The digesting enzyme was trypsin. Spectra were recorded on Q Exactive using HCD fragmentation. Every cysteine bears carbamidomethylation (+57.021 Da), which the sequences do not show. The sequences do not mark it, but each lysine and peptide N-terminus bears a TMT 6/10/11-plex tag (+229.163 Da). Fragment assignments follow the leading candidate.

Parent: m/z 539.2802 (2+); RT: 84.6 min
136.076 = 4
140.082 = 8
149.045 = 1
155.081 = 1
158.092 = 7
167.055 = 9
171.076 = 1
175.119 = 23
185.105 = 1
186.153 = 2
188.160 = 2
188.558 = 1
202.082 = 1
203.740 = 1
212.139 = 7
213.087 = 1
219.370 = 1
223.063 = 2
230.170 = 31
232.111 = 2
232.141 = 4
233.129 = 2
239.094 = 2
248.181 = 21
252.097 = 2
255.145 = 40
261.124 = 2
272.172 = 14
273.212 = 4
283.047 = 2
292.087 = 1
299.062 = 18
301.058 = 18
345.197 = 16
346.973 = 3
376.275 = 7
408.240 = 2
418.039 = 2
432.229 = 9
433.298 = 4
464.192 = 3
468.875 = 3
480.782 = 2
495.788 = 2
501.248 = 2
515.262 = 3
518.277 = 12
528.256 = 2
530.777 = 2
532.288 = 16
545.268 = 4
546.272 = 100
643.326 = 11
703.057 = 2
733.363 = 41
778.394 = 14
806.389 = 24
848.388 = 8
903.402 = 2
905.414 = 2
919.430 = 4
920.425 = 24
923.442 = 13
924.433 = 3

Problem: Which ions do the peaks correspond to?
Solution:
mz,ion
136.076,imm Y
158.092,y1-NH3
175.119,y1
202.082,internal SN
230.170,whole tag
233.129,internal PY-CO
255.145,y2-NH3
261.124,internal PY
272.172,y2
345.197,b1
432.229,b2
515.262,y4-NH3
518.277,a3
528.256,b3-H2O
532.288,y4
546.272,b3
643.326,b4
733.363,y6
778.394,a5
806.389,b5

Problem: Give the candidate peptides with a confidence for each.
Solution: DSNPYPR, 99%

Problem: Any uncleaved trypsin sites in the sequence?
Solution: No site was missed.

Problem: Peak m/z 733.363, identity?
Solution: It is y6 at m/z 733.363: the last 6 residues (SNPYPR), charge 1+.

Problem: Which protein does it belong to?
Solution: Collagen alpha-1(XVIII) chain (COL18A1, P39060), residues 1514 to 1520.